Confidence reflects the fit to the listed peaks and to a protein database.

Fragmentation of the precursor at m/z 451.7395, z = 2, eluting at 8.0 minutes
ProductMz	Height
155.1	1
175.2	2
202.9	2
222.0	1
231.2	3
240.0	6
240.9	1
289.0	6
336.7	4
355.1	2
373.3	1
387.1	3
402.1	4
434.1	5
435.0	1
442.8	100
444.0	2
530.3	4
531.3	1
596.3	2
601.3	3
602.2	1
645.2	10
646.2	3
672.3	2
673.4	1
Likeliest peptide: EKDQINR
Estimated confidence: 0.99
Chemical formula: C36H63N13O14; Explained intensity: 81%; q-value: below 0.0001; Taxon: Escherichia coli
Assignments:
* 289.0 = y2 +NR
* 402.1 = y3 +I
* 530.3 = y4 +Q
* 645.2 = y5 +D
* 387.1 = y6++ +K
* 240.0 = b2-H2O
* 355.1 = b3-H2O
* 442.8 = precursor-H2O++
* 531.3 = y4 iso1
* 646.2 = y5 iso1

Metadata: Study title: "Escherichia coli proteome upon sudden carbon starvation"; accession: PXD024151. Species sampled: Escherichia coli. Experimental condition: material: cells. The enzyme used for digestion was trypsin. Tandem mass spectra were obtained on LTQ Orbitrap Elite by means of CID fragmentation. Fragment masses are of low resolution, good to about 0.5 m/z.